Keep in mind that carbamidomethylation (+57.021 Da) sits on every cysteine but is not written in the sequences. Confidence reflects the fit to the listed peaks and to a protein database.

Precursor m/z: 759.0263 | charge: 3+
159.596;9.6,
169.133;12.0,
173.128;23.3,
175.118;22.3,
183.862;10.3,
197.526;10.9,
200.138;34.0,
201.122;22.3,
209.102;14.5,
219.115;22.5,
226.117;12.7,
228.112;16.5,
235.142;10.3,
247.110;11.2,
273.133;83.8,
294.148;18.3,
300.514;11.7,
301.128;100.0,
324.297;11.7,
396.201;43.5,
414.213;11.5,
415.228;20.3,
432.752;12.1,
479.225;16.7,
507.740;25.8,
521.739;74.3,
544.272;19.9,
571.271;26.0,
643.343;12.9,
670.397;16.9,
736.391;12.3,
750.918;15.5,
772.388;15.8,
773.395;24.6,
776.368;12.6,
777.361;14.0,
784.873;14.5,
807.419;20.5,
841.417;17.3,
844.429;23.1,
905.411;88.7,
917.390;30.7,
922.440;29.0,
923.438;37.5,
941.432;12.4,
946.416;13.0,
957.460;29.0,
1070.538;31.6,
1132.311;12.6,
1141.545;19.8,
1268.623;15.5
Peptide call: HYISAFGEHVIANEVENAM[Oxidation]K 90%
PTMs: oxidation on M19 | Chemical formula: C100H151N27O32S | Theoretical neutral mass: 2274.0739 Da | Mass error: -7.4 ppm | Intensity explained: 57% | Bond coverage: 9 of 19 | Protein's organism: Flavobacterium johnsoniae | Neutral mass: 2274.057 Da | Order not shown by the fragments: H1-Y2, S4-G7, I11-E14, V15-E16, N17-A18, M19-K20
Fragment ions:
ion	m/z
y2	294.148
y4	479.225
b2	301.128
b3	414.213
b7	776.368
b8	905.411
b9++	521.739
b10	1141.545
b10++	571.271
b14++	784.873
y4-CH4SO	415.228
y5-CH4SO	544.272
y6-CH4SO	643.343
y9-CH4SO	957.460
y10-CH4SO	1070.538
y17-H2O++	922.440
b3-H2O	396.201
a2	273.133
IS-CO internal	173.128
IS internal	201.122

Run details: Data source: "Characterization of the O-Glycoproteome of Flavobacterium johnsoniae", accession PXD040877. Organism of origin: Flavobacterium johnsoniae UW101. Sample details: strain: UW101; material: soluble fraction; extract: SDS-PAGE gel bands, trypsin digest. The proteins had been digested by trypsin. The instrument was Orbitrap Fusion Lumos.